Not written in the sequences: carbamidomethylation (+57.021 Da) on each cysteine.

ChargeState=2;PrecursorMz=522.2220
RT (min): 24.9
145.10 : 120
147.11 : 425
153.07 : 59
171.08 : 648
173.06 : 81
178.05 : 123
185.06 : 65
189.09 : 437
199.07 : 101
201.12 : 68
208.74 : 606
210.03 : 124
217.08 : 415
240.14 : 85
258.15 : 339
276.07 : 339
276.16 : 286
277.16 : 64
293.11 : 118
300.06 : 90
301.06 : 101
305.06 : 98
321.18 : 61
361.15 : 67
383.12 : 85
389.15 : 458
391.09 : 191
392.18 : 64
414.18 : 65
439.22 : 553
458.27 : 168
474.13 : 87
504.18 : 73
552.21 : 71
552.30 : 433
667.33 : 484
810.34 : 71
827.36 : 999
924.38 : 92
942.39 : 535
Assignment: TN[Deamidated]CDLYEK
Confidence: 99%
Modifications: deamidation on N2
Elemental formula: C43H66N10O18S
Bonds covered: 7 of 7
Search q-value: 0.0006
Neutral mass: 1042.429 Da
Peak identities: y6 827.36; y3 439.22; y7 942.39; y5 667.33; internal-CDL 389.15; a2 189.09; y4 552.30; y1 147.11; b2 217.08; y2-H2O 258.15; internal-N[Deamidated]C 276.07; y2 276.16; internal-N[Deamidated]CD 391.09; internal-YE 293.11; b2-H2O 199.07; y7-H2O 924.38; b4-H2O 474.13; internal-N[Deamidated]CDL 504.18; internal-CDLY 552.21; y6-NH3 810.34; y6++ 414.18; internal-DLY 392.18; internal-LY 277.16

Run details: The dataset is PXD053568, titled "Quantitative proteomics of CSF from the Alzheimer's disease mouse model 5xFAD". The biological material was derived from Mus musculus. Conditions of this sample: material: cerebrospinal fluid. The digestion used trypsin. Instrument used: Q Exactive HF. Fragmentation used: HCD.